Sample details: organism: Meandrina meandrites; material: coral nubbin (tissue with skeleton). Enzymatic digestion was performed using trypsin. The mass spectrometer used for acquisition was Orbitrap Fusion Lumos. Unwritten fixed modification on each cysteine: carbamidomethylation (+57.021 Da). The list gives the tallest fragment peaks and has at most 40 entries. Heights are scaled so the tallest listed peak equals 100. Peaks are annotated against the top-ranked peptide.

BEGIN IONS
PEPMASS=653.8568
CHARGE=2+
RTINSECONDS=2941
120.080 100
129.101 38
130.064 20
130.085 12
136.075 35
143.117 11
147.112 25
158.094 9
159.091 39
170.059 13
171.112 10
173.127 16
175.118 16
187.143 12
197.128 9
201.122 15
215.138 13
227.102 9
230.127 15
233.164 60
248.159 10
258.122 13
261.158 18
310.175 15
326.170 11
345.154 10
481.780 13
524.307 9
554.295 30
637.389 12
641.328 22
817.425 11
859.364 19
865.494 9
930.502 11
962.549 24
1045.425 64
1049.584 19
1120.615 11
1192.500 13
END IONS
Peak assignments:
147.112  y1 +K
248.159  y2 +T
524.307  y4 +LY
637.389  y5 +I
865.494  y7 +EV
962.549  y8 +P
481.780  y8^2
1049.584  y9 +S
1120.615  y10 +A
258.122  b2 +WA
345.154  b3 +S
129.101  y1-H2O
130.085  y1-NH3
230.127  a2
326.170  internal PEV
136.075  Imm-Y
159.091  Imm-W
Candidate: WASPEVILYTK
Conf.: high, 99%
Mods: none | Molecular formula: C63H95N13O17 | Matched intensity: 37% | Observed mass: 1305.699 Da | Stretches of unproven order: E5-V6, L8-Y9